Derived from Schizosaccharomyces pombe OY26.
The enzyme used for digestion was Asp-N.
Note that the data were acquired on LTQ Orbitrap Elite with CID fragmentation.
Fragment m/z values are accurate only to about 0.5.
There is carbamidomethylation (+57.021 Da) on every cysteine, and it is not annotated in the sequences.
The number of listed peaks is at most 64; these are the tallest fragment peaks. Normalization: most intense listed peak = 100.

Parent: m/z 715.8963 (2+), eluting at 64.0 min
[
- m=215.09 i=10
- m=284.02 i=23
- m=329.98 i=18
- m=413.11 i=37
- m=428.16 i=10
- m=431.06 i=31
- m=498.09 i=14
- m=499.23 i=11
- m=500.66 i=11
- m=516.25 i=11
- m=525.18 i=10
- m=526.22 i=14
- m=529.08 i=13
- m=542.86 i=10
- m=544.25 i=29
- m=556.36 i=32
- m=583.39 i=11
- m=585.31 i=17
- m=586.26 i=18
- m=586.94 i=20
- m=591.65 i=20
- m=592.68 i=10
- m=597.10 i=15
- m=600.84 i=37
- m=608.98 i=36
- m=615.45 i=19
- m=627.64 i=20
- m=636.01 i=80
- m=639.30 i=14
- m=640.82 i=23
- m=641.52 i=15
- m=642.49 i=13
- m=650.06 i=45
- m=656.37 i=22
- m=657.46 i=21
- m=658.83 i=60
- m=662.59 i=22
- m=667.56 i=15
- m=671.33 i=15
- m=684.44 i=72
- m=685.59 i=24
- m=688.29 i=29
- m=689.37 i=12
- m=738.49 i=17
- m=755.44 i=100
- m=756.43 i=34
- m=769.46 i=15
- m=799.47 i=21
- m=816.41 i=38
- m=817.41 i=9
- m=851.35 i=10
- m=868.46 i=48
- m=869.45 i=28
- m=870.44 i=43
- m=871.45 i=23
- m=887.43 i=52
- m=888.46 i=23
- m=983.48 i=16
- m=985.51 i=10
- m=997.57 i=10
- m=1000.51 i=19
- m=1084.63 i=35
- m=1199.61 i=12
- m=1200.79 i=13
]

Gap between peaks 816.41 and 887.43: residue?
The step is 71.02; alanine (A) has residue mass 71.04 and matches it.

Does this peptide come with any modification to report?
No.

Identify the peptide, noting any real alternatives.
DVSEIAKKTNLVN
Confidence in the match: 99%

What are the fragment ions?
688.29: y6
816.41: y7 +K
887.43: y8 +A
1000.51: y9 +I
608.98: y11++ +SE
658.83: y12++ +V
215.09: b2 +DV
431.06: b4 +SE
544.25: b5 +I
1199.61: b11
650.06: b12++ +V
671.33: y6-NH3
870.44: y8-NH3
983.48: y9-NH3
284.02: b3-H2O
413.11: b4-H2O
526.22: b5-H2O
516.25: a5
689.37: y6 M+1
817.41: y7 M+1
888.46: y8 M+1

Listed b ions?
b2, b4, b5, b11 and b12.